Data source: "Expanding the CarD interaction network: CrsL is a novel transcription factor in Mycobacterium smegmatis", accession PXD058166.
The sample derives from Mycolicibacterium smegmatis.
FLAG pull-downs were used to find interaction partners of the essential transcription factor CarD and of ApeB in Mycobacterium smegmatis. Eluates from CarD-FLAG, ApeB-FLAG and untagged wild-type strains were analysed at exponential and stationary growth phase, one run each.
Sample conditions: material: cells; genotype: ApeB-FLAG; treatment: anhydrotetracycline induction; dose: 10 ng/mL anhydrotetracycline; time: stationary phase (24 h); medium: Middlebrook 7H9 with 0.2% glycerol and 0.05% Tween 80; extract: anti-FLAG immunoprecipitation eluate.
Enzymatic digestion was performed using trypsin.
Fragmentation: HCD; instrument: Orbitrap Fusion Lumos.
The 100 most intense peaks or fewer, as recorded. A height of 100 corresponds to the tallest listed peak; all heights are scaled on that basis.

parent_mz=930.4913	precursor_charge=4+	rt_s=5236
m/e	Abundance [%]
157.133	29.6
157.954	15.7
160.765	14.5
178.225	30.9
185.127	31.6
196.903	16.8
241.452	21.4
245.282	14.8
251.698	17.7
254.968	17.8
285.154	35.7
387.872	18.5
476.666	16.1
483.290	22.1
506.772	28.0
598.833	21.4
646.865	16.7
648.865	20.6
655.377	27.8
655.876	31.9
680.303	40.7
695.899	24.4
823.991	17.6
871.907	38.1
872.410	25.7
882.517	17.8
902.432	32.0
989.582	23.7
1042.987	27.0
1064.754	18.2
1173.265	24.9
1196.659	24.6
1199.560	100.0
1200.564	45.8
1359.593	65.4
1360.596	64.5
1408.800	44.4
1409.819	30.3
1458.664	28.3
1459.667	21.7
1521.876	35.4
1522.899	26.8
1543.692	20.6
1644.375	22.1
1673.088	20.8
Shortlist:
1) ALQGLDLTRLDLVIIENVGNLVC(+57.02)PAEFDVGEHAK (0.90)
PTMs: carbamidomethylation on C23 | Chemical formula: C164H268N44O52S | Monoisotopic mass: 3717.9400 Da | Matched intensity: 66% | Cleavages seen: 13 of 33 | Protein match: Hydrogenase accessory protein HypB (MSMEI_2214, I7G7P8) | Measured neutral mass: 3717.936 Da
Peak labels:
* 157.133 = a2
* 185.127 = b2
* 285.154 = internal GNL
* 483.290 = b5
* 598.833 = b11^2
* 646.865 = b12-17^2
* 655.377 = b12^2
* 655.876 = b12^2 M+1
* 680.303 = y12^2
* 695.899 = b13-18^2
* 871.907 = y16^2
* 872.410 = y16^2 M+1
* 882.517 = b16^2
* 902.432 = y8
* 1042.987 = y19^2
* 1196.659 = b11
* 1199.560 = y11
* 1200.564 = y11 M+1
* 1359.593 = y12
* 1360.596 = y12 M+1
* 1408.800 = b13
* 1458.664 = y13
* 1459.667 = y13 M+1
* 1521.876 = b14